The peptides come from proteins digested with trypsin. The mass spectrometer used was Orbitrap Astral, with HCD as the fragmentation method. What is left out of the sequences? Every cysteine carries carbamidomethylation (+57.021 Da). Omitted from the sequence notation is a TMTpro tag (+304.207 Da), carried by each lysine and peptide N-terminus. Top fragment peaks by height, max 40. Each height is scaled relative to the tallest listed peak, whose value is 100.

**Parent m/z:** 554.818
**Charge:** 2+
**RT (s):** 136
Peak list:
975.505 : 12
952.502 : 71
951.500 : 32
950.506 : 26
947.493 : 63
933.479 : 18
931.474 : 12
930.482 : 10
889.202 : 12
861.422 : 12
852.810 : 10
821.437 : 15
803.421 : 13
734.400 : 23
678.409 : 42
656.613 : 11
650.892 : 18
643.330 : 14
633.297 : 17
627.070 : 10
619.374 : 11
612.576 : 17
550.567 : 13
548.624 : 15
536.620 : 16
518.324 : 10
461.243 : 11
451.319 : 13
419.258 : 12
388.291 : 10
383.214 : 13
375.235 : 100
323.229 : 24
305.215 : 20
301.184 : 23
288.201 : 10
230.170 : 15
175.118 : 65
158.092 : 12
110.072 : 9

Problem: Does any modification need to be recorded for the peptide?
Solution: Nope.

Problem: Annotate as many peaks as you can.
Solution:
- y1, 175.118
- y2, 288.201
- y3, 375.235
- b1, 419.258
- b2, 518.324
- b3, 619.374
- b4, 734.400
- b5, 821.437
- y1-NH3, 158.092
- b5-H2O, 803.421
- intact tag, 305.215

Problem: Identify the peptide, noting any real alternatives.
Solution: NVTDSLR (0.99)

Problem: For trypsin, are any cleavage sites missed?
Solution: Missed cleavages: none.